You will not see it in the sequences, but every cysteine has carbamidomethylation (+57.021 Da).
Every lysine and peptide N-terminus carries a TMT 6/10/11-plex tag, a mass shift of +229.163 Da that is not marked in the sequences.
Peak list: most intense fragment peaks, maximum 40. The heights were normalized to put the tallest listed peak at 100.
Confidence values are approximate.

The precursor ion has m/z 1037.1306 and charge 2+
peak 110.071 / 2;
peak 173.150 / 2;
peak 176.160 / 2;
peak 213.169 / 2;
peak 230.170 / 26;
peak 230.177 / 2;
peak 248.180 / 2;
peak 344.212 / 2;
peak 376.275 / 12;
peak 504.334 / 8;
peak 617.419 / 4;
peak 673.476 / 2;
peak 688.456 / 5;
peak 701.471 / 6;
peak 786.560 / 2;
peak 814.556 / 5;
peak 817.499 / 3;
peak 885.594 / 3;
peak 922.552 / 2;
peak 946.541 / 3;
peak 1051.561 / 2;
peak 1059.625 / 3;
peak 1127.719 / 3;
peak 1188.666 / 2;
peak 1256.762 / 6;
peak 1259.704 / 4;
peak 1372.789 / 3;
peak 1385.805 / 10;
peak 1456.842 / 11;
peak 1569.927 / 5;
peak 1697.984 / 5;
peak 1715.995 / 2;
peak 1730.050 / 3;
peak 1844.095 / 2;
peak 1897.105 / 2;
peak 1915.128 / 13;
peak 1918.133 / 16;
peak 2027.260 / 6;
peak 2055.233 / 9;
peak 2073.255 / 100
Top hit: NKLAELEEALQK (prob. 99%)
Modified residues: only the fixed ones | Molecular formula: C84[13C]12H164N19[15N]3O27 | Intensity explained: 78% | From protein: Keratin, type II cytoskeletal 5 (KRT5, P13647) | Organism: Homo sapiens | Observed mass: 2072.247 Da
Assigned peaks:
prec: 2073.255
intact tag: 230.170
y1: 376.275
b9: 1456.842
b8: 1385.805
y2: 504.334
b7: 1256.762
b2: 701.471
y4: 688.456
b10: 1569.927
b3: 814.556
b11: 1697.984
y3: 617.419
y9: 1259.704
b4: 885.594
y7: 1059.625
y5: 817.499
b6: 1127.719
y10: 1372.789
y6: 946.541
y11: 1730.050
a2: 673.476
a3: 786.560
b1: 344.212
y8: 1188.666

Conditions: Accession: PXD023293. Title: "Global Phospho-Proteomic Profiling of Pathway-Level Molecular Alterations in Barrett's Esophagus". Sample species: Homo sapiens. The enzyme used for digestion was trypsin. Analysis was carried out on Q Exactive HF-X. Processing: isotope clusters collapsed and converted to charge 1; other peaks left as measured.